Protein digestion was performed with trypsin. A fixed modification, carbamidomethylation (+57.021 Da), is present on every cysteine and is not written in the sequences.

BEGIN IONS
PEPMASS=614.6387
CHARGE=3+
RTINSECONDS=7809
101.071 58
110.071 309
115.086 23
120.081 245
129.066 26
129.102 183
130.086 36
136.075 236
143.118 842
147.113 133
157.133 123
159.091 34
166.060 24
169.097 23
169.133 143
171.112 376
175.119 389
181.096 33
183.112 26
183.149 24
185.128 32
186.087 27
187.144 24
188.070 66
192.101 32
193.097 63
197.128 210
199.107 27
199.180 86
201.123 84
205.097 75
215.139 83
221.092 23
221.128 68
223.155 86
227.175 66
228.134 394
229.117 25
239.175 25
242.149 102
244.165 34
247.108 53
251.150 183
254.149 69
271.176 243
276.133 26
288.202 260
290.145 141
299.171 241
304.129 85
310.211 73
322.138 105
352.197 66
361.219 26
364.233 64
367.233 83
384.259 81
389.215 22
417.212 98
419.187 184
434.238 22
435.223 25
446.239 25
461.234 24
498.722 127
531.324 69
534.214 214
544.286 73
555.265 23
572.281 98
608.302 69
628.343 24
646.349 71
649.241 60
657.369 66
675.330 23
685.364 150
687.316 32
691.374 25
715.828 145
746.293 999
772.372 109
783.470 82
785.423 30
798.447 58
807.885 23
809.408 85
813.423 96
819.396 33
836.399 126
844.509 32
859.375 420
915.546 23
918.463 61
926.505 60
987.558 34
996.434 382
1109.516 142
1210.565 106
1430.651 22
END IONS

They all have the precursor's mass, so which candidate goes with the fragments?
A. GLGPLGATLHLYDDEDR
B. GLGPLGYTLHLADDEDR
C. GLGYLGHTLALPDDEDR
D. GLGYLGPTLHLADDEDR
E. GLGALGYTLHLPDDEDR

Chosen: E (GLGALGYTLHLPDDEDR). Totals of matched b and y ions: 9 for A, 9 for B, 11 for C, 9 for D and 21 for E.

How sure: near certain, 99%
Fragment assignments: 101.07 int GA-28 | 110.07 imm(H) | 129.07 int GA | 136.08 imm(Y) | 143.12 a(2) | 157.13 int AL-28 | 171.11 b(2) | 175.12 y(1) | 185.13 int AL | 187.14 int TL-28 | 193.10 int GY-28 | 197.13 int TL-18 | 215.14 int TL | 221.09 int GY | 223.16 int LH-28 | 228.13 b(3) | 242.15 int LGA | 251.15 int LH | 271.18 a(4) | 290.15 y(2) | 299.17 b(4) | 304.13 int GYT-18 | 322.14 int GYT | 352.20 int TLH | 364.23 int LHL | 419.19 y(3) | 435.22 int LGYT | 498.72 y(8)^2+ | 534.21 y(4) | 555.27 y(9)^2+ | 649.24 y(5) | 687.32 y(11)^2+ | 715.83 y(12)^2+ | 746.29 y(6) | 772.37 y(13)^2+ | 807.89 y(14)^2+ | 836.40 y(15)^2+ | 859.38 y(7) | 996.43 y(8) | 1109.52 y(9) | 1210.57 y(10) | 1430.65 y(12)